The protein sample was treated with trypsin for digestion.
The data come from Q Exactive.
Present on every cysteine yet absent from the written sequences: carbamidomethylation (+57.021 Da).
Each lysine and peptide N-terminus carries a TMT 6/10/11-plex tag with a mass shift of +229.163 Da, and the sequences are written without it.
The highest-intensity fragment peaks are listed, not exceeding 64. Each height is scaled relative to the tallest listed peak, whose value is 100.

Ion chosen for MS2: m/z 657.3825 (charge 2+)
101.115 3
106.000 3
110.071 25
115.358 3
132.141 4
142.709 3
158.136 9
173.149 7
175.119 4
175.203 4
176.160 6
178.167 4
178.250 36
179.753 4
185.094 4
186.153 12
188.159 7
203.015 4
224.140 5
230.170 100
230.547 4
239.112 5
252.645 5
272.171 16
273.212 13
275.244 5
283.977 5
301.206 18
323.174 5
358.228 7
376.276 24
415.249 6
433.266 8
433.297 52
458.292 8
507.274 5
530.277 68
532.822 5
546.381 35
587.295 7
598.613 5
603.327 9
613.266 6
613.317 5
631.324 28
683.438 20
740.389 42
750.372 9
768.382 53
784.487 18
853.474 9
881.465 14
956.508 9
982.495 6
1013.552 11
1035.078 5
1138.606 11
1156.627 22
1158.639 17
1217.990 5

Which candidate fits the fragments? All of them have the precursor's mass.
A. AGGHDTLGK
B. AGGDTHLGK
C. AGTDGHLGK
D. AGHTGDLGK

B, sequence AGGDTHLGK. Matched b and y ion counts: 10 for A, 13 for B, 11 for C and 9 for D.

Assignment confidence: 99%
Fragment matches:
mz,ion
230.17,tag ion
530.28,b4
768.38,b6
433.30,y2
740.39,a6
546.38,y3
631.32,b5
110.07,immonium H
376.28,y1
683.44,y4
301.21,b1
784.49,y5
881.47,b7
273.21,a1
1013.55,y8
750.37,b6-H2O
853.47,a7
603.33,a5
358.23,b2
415.25,b3
613.32,b5-H2O
239.11,internal TH